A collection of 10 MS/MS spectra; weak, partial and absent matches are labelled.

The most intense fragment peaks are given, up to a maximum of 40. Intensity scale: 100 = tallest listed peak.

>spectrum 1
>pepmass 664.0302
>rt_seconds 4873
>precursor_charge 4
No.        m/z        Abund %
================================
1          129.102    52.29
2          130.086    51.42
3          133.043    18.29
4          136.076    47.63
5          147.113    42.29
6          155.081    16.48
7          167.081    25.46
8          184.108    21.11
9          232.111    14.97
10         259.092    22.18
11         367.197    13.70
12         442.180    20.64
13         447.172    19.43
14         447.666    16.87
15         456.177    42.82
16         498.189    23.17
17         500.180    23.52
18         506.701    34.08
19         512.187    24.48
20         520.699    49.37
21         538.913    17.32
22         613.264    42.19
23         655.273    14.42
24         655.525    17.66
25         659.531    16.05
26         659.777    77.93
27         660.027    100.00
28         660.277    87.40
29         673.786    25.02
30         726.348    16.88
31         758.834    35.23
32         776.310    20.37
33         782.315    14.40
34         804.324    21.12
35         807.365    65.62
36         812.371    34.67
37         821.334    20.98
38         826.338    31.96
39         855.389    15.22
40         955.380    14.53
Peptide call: QMEELIEEPGLTC(cam)C(cam)IC(cam)REGYK, carrying a calcium ion in place of two protons (+37.947 Da) at an undetermined site
Confidence: 0.40
Labelled peaks: y1-H2O 129.102; y1-NH3 130.086; imm. C(cam) 133.043; imm. Y 136.076; y1 147.113; int(PG) 155.081; a2 232.111; int(EE) 259.092; y3 367.197; b4-H2O 500.180; b5-H2O 613.264; precursor-H2O++++ 659.531; precursor-NH3++++ 659.777; precursor-NH3++++ 13C 660.027; precursor-NH3++++ 13C2 660.277; y10++ 673.786; b6-H2O 726.348; y12++ 758.834; y13++ 807.365; y6 812.371; b7-H2O 855.389; y15++ 955.380

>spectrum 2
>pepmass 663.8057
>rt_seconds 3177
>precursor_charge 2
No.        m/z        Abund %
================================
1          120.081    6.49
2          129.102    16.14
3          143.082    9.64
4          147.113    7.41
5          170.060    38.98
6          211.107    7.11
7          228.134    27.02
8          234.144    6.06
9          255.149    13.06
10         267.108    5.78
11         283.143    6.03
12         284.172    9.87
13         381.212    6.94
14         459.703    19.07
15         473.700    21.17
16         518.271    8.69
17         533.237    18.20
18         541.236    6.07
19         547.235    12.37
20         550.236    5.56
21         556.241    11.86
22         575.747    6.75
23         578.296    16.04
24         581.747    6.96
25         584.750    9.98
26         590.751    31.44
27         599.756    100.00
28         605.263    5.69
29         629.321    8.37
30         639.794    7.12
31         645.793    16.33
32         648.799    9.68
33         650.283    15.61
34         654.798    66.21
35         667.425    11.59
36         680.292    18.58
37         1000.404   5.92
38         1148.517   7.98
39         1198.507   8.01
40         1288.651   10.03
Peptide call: VQVSLDEHFSK and a calcium ion in place of two protons (+37.947 Da), position not fixed by the fragments
Confidence: 0.90
Labelled peaks: imm. F 120.081; y1-H2O 129.102; y1 147.113; b2-NH3 211.107; b2 228.134; y2 234.144; y3 381.212; b8++ 473.700; y4 518.271; y9-H2O++ 541.236; b9++ 547.235; y9++ 550.236; b10-H2O++ 581.747; b10++ 590.751; y10-H2O++ 605.263; precursor-H2O++ 654.798; b6 680.292; y8 1000.404

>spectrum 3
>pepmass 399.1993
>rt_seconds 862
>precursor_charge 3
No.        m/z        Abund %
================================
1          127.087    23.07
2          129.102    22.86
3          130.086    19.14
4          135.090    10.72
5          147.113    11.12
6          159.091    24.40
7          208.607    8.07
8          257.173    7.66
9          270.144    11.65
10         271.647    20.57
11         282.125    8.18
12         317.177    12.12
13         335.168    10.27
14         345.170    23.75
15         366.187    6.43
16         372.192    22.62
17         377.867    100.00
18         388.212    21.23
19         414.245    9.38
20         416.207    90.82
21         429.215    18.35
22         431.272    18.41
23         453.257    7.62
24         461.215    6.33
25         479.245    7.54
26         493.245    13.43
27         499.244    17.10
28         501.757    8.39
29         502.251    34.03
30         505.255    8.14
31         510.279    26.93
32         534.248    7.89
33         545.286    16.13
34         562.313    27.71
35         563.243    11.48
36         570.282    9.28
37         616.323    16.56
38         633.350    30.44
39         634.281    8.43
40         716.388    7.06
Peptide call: (cam)-RMAM(ox)AMRQK
Confidence: 0.75
Labelled peaks: y1-H2O 129.102; y1-NH3 130.086; y1 147.113; b3++ 208.607; b4++ 282.125; y5++ 317.177; b2 345.170; precursor-CH4SO+++ 377.867; a3 388.212; y3-NH3 414.245; b3 416.207; y3 431.272; b7++ 461.215; b4-CH4SO 499.244; y4-NH3 545.286; y4 562.313; b4 563.243; b5-CH4SO 570.282; y5-NH3 616.323; y5 633.350; b5 634.281; y6-CH4SO 716.388

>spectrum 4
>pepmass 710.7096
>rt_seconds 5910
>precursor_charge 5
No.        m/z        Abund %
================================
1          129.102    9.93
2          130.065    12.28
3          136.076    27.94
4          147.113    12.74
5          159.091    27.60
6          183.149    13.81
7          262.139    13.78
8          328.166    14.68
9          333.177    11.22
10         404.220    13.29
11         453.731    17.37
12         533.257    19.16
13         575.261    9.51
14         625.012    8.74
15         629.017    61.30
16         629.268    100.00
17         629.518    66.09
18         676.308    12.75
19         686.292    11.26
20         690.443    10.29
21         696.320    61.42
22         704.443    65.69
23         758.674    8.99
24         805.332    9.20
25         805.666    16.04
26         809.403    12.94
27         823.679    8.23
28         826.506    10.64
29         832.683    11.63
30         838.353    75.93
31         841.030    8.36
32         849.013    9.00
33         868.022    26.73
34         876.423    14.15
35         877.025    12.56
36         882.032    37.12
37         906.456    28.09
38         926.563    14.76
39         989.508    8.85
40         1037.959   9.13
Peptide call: VPTSNTEGGWSC(cam)SLAEYIRHNDMPIYEAADK and a calcium ion in place of two protons (+37.947 Da), position not fixed by the fragments
Confidence: 0.40
Labelled peaks: y1-H2O 129.102; imm. Y 136.076; y1 147.113; imm. W 159.091; y2 262.139; y3 333.177; y8++ 453.731; y5 533.257; y6 696.320; y19+++ 758.674; y7 809.403; b22+++ 838.353; y21+++ 841.030; b23+++ 882.032; y8 906.456

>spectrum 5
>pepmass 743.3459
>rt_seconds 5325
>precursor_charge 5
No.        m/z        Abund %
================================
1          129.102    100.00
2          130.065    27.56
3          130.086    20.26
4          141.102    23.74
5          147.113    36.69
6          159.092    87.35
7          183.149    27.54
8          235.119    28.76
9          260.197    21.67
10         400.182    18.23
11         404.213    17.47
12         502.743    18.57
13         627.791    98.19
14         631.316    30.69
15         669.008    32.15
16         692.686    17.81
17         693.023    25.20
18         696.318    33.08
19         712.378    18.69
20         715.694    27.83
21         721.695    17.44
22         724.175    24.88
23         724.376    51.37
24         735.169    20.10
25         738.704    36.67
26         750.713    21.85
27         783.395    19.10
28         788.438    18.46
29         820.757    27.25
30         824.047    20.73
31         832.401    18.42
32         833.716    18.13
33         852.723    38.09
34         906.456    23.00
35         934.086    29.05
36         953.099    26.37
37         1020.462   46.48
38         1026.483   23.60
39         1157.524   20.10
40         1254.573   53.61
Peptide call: (cam)-KVPTSNTEGGWSC(cam)SLAEYIRHNDM(ox)PIYEAADK
Confidence: 0.20
Could also be: KVPTSNTE(cam)GGWSC(cam)SLAEYIRHNDM(ox)PIYEAADK, probability 0.10
Positional isomers that this scan does not fully resolve.
Labelled peaks (best match): y1-H2O 129.102; y1-NH3 130.086; y1 147.113; imm. W 159.092; int(PTSN) 400.182; y4 404.213; y6 696.318; y21+++ 833.716; y8 906.456; y17++ 1026.483

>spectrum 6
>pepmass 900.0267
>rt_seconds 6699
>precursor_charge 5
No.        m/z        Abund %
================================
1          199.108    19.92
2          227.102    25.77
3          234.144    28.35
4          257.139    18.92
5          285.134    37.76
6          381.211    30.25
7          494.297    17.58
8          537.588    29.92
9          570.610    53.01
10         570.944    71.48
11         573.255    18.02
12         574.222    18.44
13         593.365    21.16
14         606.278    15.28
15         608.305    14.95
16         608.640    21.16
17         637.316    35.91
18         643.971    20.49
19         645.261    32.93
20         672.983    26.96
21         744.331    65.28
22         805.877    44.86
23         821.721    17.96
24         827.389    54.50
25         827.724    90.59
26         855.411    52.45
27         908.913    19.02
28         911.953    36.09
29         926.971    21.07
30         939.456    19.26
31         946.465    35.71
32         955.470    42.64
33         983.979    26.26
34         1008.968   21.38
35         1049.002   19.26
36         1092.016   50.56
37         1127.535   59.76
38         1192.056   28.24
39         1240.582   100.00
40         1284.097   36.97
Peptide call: HFSSDAVPHP(ox)RFYC(cam)VLSPEASEDDLNRLDSVAC(cam)DVLFSK
Confidence: 0.15
Could also be: HFSSDAVP(ox)HPRFYC(cam)VLSPEASEDDLNRLDSVAC(cam)DVLFSK, probability 0.15; HFSSDAVPH(ox)PRFYC(cam)VLSPEASEDDLNRLDSVAC(cam)DVLFSK, probability 0.10
Positional isomers that this scan does not fully resolve.
Labelled peaks (best match): int(PE-CO) 199.108; int(PE) 227.102; y2 234.144; a2 257.139; b2 285.134; y3 381.211; y4 494.297; b14+++ 573.255; b5 574.222; y5 593.365; b15+++ 606.278; b16+++ 643.971; b6 645.261; b17+++ 672.983; b7 744.331; y22+++ 827.389; y22+++ 13C 827.724; b15++ 908.913; y8 939.456; y17++ 983.979; b17++ 1008.968; y19++ 1092.016; y20++ 1127.535; y21++ 1192.056; y11 1240.582; y23++ 1284.097

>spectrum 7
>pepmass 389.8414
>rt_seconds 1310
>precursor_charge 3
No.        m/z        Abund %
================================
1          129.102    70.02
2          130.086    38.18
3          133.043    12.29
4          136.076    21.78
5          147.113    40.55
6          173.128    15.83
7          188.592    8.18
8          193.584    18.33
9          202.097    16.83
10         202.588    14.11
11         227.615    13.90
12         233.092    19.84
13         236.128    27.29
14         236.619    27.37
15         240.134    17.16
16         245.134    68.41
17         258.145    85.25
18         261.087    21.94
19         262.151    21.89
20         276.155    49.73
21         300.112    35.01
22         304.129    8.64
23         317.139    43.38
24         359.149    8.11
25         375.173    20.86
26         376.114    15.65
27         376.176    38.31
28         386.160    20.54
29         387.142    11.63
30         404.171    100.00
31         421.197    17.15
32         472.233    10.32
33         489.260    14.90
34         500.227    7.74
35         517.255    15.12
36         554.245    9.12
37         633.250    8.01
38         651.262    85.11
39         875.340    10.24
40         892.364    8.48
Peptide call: C(cam)RSIN(-nh3)YDEK
Confidence: 0.90
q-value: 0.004; Order taken from the database: C1-R2, Y6-D7
Labelled peaks: y1-H2O 129.102; y1-NH3 130.086; a1 133.043; imm. Y 136.076; y1 147.113; b3-H2O++ 193.584; b3++ 202.588; int(N(-nh3)Y-CO) 233.092; y2-H2O 258.145; int(N(-nh3)Y) 261.087; y2 276.155; b2-NH3 300.112; b2 317.139; int(N(-nh3)YD) 376.114; a3 376.176; b3-H2O 386.160; b3-NH3 387.142; b3 404.171; a4 489.260; b4-NH3 500.227; b4 517.255; y4 554.245; y5-H2O 633.250; y5 651.262; b7-NH3 875.340; b7 892.364

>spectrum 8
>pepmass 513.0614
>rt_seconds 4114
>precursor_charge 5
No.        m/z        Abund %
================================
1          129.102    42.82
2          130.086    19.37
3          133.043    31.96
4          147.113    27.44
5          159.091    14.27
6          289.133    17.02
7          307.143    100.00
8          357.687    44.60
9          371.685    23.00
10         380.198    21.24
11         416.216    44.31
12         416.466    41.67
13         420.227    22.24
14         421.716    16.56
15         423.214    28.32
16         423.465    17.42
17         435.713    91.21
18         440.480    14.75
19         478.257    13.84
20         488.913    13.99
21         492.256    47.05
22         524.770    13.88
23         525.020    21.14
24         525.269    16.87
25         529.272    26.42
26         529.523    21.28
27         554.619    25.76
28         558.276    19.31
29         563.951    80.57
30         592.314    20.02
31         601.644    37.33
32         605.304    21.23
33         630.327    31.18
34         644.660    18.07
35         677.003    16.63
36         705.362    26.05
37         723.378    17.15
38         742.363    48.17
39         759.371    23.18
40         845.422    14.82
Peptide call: ADRVYHQLMGHRPQLEN(-nh3)LLC(cam)K
Confidence: 0.85
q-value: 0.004; Order taken from the database: A1-Y5, M9-R12, P13-Q14
Labelled peaks: y1-H2O 129.102; y1-NH3 130.086; imm. C(cam) 133.043; y1 147.113; y2-H2O 289.133; y2 307.143; b6++ 371.685; y3 420.227; b7++ 435.713; b12+++ 488.913; b8++ 492.256; b14+++ 563.951; b15+++ 601.644; b5 605.304; y5 630.327; b16+++ 644.660; b17+++ 677.003; b6 742.363; y6 759.371; b14++ 845.422

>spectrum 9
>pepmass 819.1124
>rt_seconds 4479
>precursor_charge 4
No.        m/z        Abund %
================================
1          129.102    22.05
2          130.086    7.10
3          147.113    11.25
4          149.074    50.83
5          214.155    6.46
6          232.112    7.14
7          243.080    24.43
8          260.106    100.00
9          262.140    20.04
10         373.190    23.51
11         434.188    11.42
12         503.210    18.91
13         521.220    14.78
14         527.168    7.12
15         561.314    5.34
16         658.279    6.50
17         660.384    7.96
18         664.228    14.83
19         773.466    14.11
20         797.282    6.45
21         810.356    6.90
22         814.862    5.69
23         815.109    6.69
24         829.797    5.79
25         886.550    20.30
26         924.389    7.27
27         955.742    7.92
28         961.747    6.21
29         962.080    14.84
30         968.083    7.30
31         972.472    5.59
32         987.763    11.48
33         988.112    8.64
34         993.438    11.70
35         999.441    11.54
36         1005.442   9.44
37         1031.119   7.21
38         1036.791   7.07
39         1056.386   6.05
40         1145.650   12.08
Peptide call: MQILVERFKPYC(cam)NFDKYDEDHSGDDK + an aluminium ion in place of three protons (+23.958 Da) (site open)
Confidence: 0.40
Labelled peaks: y1-H2O 129.102; y1-NH3 130.086; y1 147.113; a2 232.112; b2-NH3 243.080; b2 260.106; y2 262.140; b3 373.190; y4 434.188; y5-H2O 503.210; y5 521.220; int(ERFK) 561.314; y6 658.279; y24+++ 1005.442; y17-NH3++ 1056.386; b9 1145.650

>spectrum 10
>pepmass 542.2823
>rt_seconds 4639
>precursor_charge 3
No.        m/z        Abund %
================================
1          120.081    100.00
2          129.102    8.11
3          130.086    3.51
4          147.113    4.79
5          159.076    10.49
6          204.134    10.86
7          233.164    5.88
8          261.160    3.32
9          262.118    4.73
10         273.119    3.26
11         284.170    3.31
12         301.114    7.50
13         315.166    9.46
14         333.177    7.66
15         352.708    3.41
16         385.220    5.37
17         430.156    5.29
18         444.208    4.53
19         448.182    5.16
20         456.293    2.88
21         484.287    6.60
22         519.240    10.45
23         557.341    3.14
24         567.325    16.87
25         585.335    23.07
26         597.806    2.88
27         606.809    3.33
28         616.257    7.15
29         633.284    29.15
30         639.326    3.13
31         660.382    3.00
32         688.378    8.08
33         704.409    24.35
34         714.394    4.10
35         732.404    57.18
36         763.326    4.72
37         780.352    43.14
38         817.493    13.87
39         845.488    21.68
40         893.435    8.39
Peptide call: IRDVTFLFNE(cam)EGK
Confidence: 0.75
Labelled peaks: imm. F 120.081; y1-H2O 129.102; y1-NH3 130.086; y1 147.113; y2 204.134; int(FL-CO) 233.164; int(FL) 261.160; int(FN) 262.118; int(NE(cam)-CO) 273.119; int(NE(cam)) 301.114; y3-H2O 315.166; y3 333.177; b3 385.220; int(NE(cam)E) 430.156; int(FNE(cam)) 448.182; a4 456.293; b4 484.287; y4 519.240; a5 557.341; b5-H2O 567.325; b5 585.335; y5-NH3 616.257; y5 633.284; a6 704.409; b6-H2O 714.394; b6 732.404; y6-NH3 763.326; y6 780.352; a7 817.493; b7 845.488; y7 893.435

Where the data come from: The proteins underwent trypsin digestion. The fragmentation method was HCD, and the measurements were made on Orbitrap Exploris 480.